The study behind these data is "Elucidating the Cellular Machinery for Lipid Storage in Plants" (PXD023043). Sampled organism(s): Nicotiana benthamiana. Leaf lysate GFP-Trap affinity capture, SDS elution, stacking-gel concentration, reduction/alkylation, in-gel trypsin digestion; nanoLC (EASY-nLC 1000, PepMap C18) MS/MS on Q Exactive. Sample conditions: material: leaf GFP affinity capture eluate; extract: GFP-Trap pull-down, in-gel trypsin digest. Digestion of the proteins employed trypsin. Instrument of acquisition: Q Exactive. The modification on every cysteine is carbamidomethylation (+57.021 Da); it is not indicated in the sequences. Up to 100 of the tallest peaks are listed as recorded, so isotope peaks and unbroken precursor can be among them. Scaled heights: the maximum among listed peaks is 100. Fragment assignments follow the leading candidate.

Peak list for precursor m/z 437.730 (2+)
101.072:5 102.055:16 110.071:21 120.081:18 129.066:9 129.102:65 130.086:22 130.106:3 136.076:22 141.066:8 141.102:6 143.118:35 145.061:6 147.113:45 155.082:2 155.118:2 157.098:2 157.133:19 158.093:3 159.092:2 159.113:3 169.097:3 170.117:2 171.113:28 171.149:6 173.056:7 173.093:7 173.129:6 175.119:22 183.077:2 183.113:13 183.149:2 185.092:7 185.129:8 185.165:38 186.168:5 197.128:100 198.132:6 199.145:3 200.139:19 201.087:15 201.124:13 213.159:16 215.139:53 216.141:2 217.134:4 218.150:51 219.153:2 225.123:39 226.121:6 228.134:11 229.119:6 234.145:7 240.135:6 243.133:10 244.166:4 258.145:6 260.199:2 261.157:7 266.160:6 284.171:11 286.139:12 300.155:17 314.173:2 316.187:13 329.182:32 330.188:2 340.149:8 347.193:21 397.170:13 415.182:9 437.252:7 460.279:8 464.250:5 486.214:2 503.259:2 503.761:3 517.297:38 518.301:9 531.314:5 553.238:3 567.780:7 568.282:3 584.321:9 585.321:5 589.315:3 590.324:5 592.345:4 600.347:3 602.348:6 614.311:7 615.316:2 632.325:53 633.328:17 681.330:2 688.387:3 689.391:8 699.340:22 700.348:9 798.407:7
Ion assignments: 147.113 (y1); 218.150 (y2); 347.193 (y3); 460.279 (y4); 517.297 (y5); 632.325 (y6); 243.133 (b2); 415.182 (b4); 129.102 (y1-H2O); 130.086 (y1-NH3); 200.139 (y2-H2O); 201.124 (y2-NH3); 329.182 (y3-H2O); 614.311 (y6-H2O); 225.123 (b2-H2O); 340.149 (b3-H2O); 397.170 (b4-H2O); 102.055 (a1); 215.139 (a2); 286.139 (internal-LDG); 300.155 (internal-GLE); 314.173 (internal-LEA); 130.106 (y1-H2O isotope); 216.141 (a2 isotope); 219.153 (y2 isotope); 330.188 (y3-H2O isotope); 518.301 (y5 isotope); 615.316 (y6-H2O isotope); 633.328 (y6 isotope)
Likeliest peptide: ELDGLEAK - near certain, 99%
PTMs: none | Monoisotopic mass: 873.4444 Da | Cleavages seen: 6 of 7 | Neutral mass: 873.445 Da